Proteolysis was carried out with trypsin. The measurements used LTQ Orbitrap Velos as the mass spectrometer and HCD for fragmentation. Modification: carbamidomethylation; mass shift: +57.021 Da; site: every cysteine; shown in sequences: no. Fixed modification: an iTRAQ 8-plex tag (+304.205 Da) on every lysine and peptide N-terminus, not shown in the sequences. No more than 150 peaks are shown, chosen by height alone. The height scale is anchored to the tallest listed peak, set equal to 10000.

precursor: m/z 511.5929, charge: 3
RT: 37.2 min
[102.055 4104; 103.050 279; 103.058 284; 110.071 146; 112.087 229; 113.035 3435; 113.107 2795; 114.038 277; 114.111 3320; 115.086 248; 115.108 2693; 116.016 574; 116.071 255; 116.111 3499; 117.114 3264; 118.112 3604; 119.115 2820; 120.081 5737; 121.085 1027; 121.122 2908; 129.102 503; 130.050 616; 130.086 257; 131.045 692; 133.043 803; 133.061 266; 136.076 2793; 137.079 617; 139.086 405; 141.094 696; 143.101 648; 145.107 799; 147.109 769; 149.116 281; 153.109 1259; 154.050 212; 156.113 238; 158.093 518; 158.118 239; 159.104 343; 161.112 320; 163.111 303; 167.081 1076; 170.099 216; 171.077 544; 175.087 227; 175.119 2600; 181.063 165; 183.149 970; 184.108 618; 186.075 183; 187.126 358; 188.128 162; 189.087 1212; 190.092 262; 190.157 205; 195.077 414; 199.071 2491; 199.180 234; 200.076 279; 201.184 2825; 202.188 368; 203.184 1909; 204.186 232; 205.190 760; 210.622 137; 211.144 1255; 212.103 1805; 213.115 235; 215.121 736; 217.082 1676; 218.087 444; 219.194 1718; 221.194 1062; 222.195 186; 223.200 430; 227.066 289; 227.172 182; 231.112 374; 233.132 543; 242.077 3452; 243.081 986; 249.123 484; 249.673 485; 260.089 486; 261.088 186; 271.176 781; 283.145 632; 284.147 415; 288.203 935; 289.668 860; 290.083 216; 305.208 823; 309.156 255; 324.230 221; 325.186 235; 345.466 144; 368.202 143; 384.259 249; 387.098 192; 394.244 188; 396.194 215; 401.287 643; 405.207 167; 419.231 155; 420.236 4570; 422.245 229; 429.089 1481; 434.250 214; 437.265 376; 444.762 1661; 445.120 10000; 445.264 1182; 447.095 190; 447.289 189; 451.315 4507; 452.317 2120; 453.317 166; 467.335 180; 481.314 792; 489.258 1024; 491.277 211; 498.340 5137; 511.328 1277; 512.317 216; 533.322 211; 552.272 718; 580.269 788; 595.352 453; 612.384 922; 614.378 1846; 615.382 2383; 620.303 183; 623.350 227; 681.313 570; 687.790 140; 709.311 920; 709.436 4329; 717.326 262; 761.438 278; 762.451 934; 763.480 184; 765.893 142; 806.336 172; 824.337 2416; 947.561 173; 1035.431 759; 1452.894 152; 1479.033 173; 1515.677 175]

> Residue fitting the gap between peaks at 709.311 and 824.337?
The gap equals 115.026 and corresponds to aspartate (D), which has a residue mass of 115.027.

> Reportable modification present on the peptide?
Modifications to report: none.

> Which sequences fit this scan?
DCEDPNPLIR
Conf.: high, 99%

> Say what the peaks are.
y1 (175.119); y2 (288.203); y3 (401.287); y4 (498.340); y4^2 (249.673); y5 (612.384); y6 (709.436); b1 (420.236); b2 (580.269); b3 (709.311); b4 (824.337); b6 (1035.431); y1-17 (158.093); y2-17 (271.176); y3-17 (384.259); y4-17 (481.314); y5-17 (595.352); b4-18 (806.336); a2 (552.272); a3 (681.313); internal PNP (309.156); internal PLI (324.230); internal NPL (325.186); internal PNPL (422.245); Imm-E (102.055); Imm-R-17 (112.087); Imm-C(cam) (133.043); intact tag (305.208); reporter (113.107); reporter (114.111); reporter (115.108); reporter (116.111); reporter (117.114); reporter (118.112); reporter (119.115); reporter (121.122); Imm-E M+1 (103.058)

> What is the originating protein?
AP-1 complex subunit beta-1 (Ap1b1, P52303, Rattus norvegicus), residues 94 to 103 (shared; other genes: 1).

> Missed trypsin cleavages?
No.

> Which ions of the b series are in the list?
b1, b2, b3, b4 and b6.